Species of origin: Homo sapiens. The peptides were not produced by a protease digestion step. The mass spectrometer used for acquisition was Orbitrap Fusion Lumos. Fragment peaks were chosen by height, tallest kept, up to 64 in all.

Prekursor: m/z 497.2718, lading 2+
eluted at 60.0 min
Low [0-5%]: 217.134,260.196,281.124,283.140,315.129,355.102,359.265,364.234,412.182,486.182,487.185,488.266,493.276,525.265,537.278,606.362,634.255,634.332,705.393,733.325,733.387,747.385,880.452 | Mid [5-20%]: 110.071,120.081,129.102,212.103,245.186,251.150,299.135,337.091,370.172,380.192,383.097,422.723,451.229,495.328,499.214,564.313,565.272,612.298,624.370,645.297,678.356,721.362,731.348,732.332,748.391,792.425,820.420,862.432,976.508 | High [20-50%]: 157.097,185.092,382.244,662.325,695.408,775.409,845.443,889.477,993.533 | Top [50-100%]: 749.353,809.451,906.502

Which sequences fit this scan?
SPNAEIHIL
Match probability: 99%
Other contenders: none close

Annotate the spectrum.
110.071 immonium H, 157.097 a2, 185.092 b2, 212.103 internal PN, 245.186 y2, 251.150 internal IH, 281.124 b3-H2O, 283.140 internal PNA, 299.135 b3, 315.129 internal NAE, 364.234 y3-H2O, 370.172 b4, 380.192 internal EIH, 382.244 y3, 412.182 internal PNAE, 422.723 b8-H2O²⁺, 451.229 internal AEIH, 488.266 precursor-H2O²⁺, 493.276 internal EIHI, 495.328 y4, 499.214 b5, 525.265 internal PNAEI, 606.362 y5-H2O, 612.298 b6, 624.370 y5, 662.325 internal PNAEIH, 695.408 y6, 721.362 a7, 731.348 b7-H2O, 732.332 b7-NH3, 749.353 b7, 792.425 y7-NH3, 809.451 y7, 862.432 b8, 889.477 y8-NH3, 906.502 y8, 993.533 precursor

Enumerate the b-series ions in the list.
b2, b3, b4, b5, b6, b7 and b8.

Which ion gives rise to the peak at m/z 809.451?
m/z 809.451 corresponds to y7, i.e. the last 7 residues (NAEIHIL), charge 1+.

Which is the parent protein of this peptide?
Kinesin-like protein KIF22 (KIF22, Q14807), residues 543 to 551.